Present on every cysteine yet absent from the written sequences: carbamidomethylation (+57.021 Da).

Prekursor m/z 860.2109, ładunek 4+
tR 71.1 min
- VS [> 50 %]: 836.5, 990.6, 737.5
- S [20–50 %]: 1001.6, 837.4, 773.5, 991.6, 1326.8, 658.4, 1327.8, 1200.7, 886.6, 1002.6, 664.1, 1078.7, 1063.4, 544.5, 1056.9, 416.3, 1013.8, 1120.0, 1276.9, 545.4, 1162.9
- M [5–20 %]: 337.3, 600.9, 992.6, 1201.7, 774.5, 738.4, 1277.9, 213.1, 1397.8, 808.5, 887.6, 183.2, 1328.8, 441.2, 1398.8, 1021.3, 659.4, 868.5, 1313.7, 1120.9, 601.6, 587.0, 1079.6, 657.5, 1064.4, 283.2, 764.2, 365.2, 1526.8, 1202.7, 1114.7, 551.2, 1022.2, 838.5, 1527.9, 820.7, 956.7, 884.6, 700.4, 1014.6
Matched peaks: 416.3: y(3) | 544.5: b(12)^2 | 545.4: y(4) | 551.2: b(6) | 600.9: b(13)^2 | 657.5: b(14)^2 | 658.4: y(5) | 659.4: y(5)+i | 664.1: y(11)^2 | 737.5: b(8) or b(22)^3 | 764.2: y(13)^2 | 773.5: y(6) | 774.5: y(6)+i | 808.5: a(9) | 820.7: y(14)^2 | 836.5: b(9) | 837.4: b(9)+i | 868.5: y(7)-H2O or y(23)^3 | 884.6: y(15)^2 | 886.6: y(7) | 887.6: y(7)+i | 956.7: b(19)^2 | 990.6: b(11) | 991.6: b(11)+i | 1001.6: y(8) | 1002.6: y(8)+i | 1013.8: y(17)^2 | 1021.3: b(20)^2 | 1056.9: b(21)^2 | 1063.4: y(18)^2 | 1114.7: y(9) | 1120.0: y(19)^2 | 1162.9: b(23)^2 | 1200.7: b(13) | 1201.7: b(13)+i | 1276.9: b(25)^2 | 1313.7: b(14) | 1326.8: y(11) | 1327.8: y(11)+i | 1397.8: y(12) | 1398.8: y(12)+i | 1526.8: y(13) | 1527.9: y(13)+i
Suggested sequence: AGVGEHADVPGPIIVEEKLEAPDIDLDLELRK [firm, 99%]
Theoretical neutral mass: 3436.8090 Da
Bonds covered: 19 of 31
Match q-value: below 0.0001
From protein: Titin (TTN, Q8WZ42)
Protein positions: 23846-23877
Species: Homo sapiens
Observed mass: 3436.814 Da
Order not shown by the fragments: A1-H6, A7-V9, P10-G11, P22-D23, L30-K32

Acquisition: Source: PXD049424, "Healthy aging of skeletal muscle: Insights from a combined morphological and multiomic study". The sample is from Homo sapiens. Recorded for this sample: material: skeletal muscle biopsy; clinical group: healthy (no neuromuscular disorder); extract: whole tissue protein lysate, tryptic digest. The digestion used trypsin. Data were collected with HCD fragmentation on Orbitrap Fusion Lumos. The fragment scans are low resolution (about ±0.5 m/z).